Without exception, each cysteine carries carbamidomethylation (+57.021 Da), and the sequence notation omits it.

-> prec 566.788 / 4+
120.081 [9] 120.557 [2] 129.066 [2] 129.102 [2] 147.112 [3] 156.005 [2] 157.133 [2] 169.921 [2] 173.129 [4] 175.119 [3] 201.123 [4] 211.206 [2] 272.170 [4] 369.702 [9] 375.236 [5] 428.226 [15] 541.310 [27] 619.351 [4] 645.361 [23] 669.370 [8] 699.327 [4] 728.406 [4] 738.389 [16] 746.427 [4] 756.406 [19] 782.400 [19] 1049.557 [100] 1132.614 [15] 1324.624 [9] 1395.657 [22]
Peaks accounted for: y1 = 175.12, y2 = 272.17, y6 = 782.40, y9 = 1049.56, y11 = 1324.62, y12 = 1395.66, b4 = 428.23, b5 = 541.31, b6 = 669.37, b7 = 756.41, b7-H2O = 738.39, b7-H2O++ = 369.70, a7 = 728.41, SL-CO internal = 173.13, SL internal = 201.12
Rank 1: RAEALQSLACDPGLHEMLPR (99%)
PTMs: only the fixed ones; Formula: C95H158N30O30S2; Matched intensity: 76%; Backbone bonds with an ion: 10 of 19; Measured neutral mass: 2263.123 Da; Order not shown by the fragments: R1-A4, C10-D11, P12-L14, H15-L18

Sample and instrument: The study's record names Spodoptera frugiperda and Trichoplusia ni. Conditions of this sample: strain: High Five; material: cells; extract: tryptic peptides, high pH reversed-phase prefractionated; method: MaxQuant Andromeda peak list, HCD FTMS. Protease used: trypsin. Peaks come from MaxQuant's processed lists, in which most multiply charged fragments are given as 1+.